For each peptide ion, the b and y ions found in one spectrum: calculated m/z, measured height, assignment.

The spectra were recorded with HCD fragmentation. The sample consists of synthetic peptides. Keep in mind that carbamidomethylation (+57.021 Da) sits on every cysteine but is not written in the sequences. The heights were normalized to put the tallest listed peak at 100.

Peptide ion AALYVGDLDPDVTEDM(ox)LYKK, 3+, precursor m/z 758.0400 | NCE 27
143.0815/9 b2
147.1128/3 y1
256.1656/59 b3
275.2078/5 y2
419.2289/29 b4
438.2711/3 y3
518.2973/11 b5
522.2575/1 y8^2+
551.3552/1 y4
571.7917/2 y9^2+
575.3188/2 b6
677.8316/62 y11^2+
698.3906/6 y5
735.3450/14 y12^2+
791.8871/14 y13^2+
813.4175/4 y6
849.4006/11 y14^2+
877.9113/100 y15^2+
918.4567/3 b9
927.4455/64 y16^2+
942.4601/4 y7
1008.9772/30 y17^2+
1043.5078/11 y8
1065.5192/4 y18^2+
1142.5762/4 y9
1257.6031/2 y10
1354.6559/25 y11
1469.6829/4 y12

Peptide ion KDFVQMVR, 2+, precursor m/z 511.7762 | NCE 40
175.1190/60 y1
244.1292/16 b2
274.1874/9 y2
391.1976/7 b3
405.2278/19 y3
533.2864/48 y4
632.3549/40 y5
779.4233/87 y6
894.4502/100 y7

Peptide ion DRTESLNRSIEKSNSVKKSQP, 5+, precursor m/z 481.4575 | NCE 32
116.0706/100 y1
251.6164/2 b4^2+
272.1353/9 b2
295.1324/2 b5^2+
373.1830/9 b3
459.2562/3 y4
477.2513/1 b12^3+
486.7465/5 b8^2+
487.7669/5 y9^2+
502.2256/17 b4
506.2620/5 b13^3+
529.9653/4 y14^3+
530.2625/12 b9^2+
544.2763/5 b14^3+
551.8144/6 y10^2+
567.9796/11 y15^3+
586.8046/10 b10^2+
589.2576/16 b5
605.6743/4 y16^3+
616.3357/2 y11^2+
634.6849/5 y17^3+
649.0081/3 b17^3+
651.3259/18 b11^2+
691.7064/2 b18^3+
715.3734/8 b12^2+
716.3937/2 y13^2+
720.7171/1 b19^3+
908.9610/1 b16^2+

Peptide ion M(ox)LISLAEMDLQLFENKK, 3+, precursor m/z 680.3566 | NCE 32
147.1128/17 y1
261.1267/99 b2
275.2078/13 y2
374.2108/100 b3
389.2507/31 y3
389.7265/4 y6^2+
453.7558/5 y7^2+
461.2428/9 b4
510.2979/15 y8^2+
518.2933/34 y4
567.8113/8 y9^2+
574.3269/5 b5
633.3315/21 y10^2+
645.3640/8 b6
665.3617/71 y5
697.8528/22 y11^2+
733.3714/60 y12^2+
774.4066/11 b7
778.4457/68 y6
789.9135/28 y13^2+
833.4294/81 y14^2+
889.9715/44 y15^2+
905.4471/3 b8
906.5043/41 y7
946.5135/7 y16^2+
1019.5884/33 y8
1020.4741/7 b9
1134.6154/40 y9
1265.6559/33 y10
1394.6985/25 y11
1465.7356/20 y12
1578.8196/2 y13
1665.8517/2 y14

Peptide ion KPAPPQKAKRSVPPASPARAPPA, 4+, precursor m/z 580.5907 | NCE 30
187.1077/8 y2
226.1550/2 b2
284.1605/8 y3
297.1921/3 b3
340.1979/53 y7^2+
355.1976/2 y4
383.7140/14 y8^2+
462.6174/16 b13^3+
494.9683/15 b14^3+
511.2987/2 y5
516.2853/12 y11^2+
518.6473/22 b15^3+
547.6580/37 b16^3+
582.3358/10 y6
619.3562/2 b6
644.8961/11 b12^2+
655.7217/4 b19^3+
675.0568/23 y20^3+
679.3886/100 y7
693.4224/3 b13^2+
698.7359/10 y21^3+
711.7516/4 b21^3+
731.0868/19 y22^3+
766.4206/22 y8
777.4673/26 b15^2+
786.9521/3 y16^2+
820.9834/24 b16^2+
837.4577/12 y9
934.5105/7 y10
963.5552/2 y19^2+

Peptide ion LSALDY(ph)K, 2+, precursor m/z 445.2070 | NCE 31
147.1128/10 y1
201.1234/29 b2
272.1605/5 b3
309.6304/3 y4^2+
345.1489/1 y5^2+
390.1425/85 y2
505.1694/71 y3
618.2535/53 y4
689.2906/86 y5
776.3226/100 y6

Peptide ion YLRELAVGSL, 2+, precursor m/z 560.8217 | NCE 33
132.1019/47 y1
219.1339/43 y2
276.1554/10 y3
277.1547/2 b2
373.7134/3 b6^2+
375.2238/3 y4
433.2558/7 b3
446.2609/1 y5
562.2984/8 b4
675.3824/17 b5
746.4196/100 b6
844.4887/9 y8
845.4880/73 b7
902.5094/63 b8
957.5728/2 y9
989.5414/26 b9

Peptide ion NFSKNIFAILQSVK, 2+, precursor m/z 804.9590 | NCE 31
147.1128/8 y1
246.1812/8 y2
333.2133/27 y3
461.2718/22 y4
477.2456/23 b4
574.3559/39 y5
591.2885/11 b5
630.8873/4 y11^2+
687.4399/17 y6
704.3726/22 b6
747.9376/11 y13^2+
758.4771/40 y7
851.4410/6 b7
905.5455/100 y8
922.4781/10 b8
1018.6295/34 y9
1035.5621/11 b9
1132.6725/51 y10
1148.6462/3 b10

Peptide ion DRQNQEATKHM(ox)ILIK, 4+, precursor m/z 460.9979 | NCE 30
147.1128/39 y1
257.6221/25 b4^2+
260.1969/16 y2
272.1353/21 b2
317.2038/2 y5^2+
321.6513/19 b5^2+
357.5512/5 y9^3+
373.2809/10 y3
385.7333/11 y6^2+
386.1726/7 b6^2+
400.1939/35 b3
449.7808/11 y7^2+
481.2659/3 y12^3+
486.3650/5 y4
500.3046/37 y8^2+
514.2368/53 b4
535.8232/100 y9^2+
600.3445/45 y10^2+
604.7920/2 b10^2+
633.4004/8 y5
642.2954/25 b5
664.3738/3 y11^2+
770.4593/17 y6
771.3380/4 b6
898.5543/2 y7

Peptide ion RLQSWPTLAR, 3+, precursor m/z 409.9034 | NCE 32
175.1190/25 y1
199.6292/2 b3^2+
246.1561/7 y2
270.1924/13 b2
279.1739/19 y5^2+
359.2401/19 y3
398.2510/33 b3
460.2878/42 y4
485.2831/72 b4
557.3406/100 y5
671.3624/14 b5

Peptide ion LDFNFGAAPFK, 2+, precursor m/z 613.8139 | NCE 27
147.1128/9 y1
229.1183/45 b2
294.1812/7 y2
369.2027/2 y7^2+
376.1867/10 b3
391.2340/67 y3
462.2711/27 y4
490.2296/13 b4
499.7584/14 y9^2+
533.3082/12 y5
590.3297/100 y6
637.2980/11 b5
737.3981/71 y7
765.3566/2 b7
836.3937/4 b8
851.4410/55 y8
998.5094/64 y9
1080.5149/1 b10
1113.5364/32 y10